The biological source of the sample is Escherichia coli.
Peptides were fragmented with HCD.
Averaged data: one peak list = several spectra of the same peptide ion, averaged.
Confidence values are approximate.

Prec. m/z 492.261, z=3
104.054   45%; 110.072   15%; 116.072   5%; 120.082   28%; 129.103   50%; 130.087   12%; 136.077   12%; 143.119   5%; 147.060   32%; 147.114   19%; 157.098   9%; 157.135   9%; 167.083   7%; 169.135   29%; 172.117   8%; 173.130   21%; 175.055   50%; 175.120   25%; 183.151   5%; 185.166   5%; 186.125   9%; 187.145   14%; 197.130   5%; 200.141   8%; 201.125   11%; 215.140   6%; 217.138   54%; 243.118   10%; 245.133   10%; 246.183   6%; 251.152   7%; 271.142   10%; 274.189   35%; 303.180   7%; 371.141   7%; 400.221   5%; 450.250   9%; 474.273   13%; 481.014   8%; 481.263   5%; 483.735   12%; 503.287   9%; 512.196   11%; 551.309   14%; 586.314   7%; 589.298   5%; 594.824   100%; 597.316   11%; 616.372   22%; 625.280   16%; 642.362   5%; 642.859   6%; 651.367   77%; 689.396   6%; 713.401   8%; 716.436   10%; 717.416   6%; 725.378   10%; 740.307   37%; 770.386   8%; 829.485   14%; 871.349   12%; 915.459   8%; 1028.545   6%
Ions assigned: y1 (175.120); y2 (274.189); y4 (474.273); y5 (589.298); y9 2+ (551.309); y10 2+ (594.824); y11 2+ (651.367); y10-NH3 2+ (586.314); y11-H2O 2+ (642.362); y11-NH3 2+ (642.859); Imm-M (104.054)
Potential peptides:
- [Acetyl]-MISDIRKDAEVR [99%]
Modified residues: acetylation on the N-terminus
Calculated monoisotopic mass: 1473.7610 Da
Taxon: Escherichia coli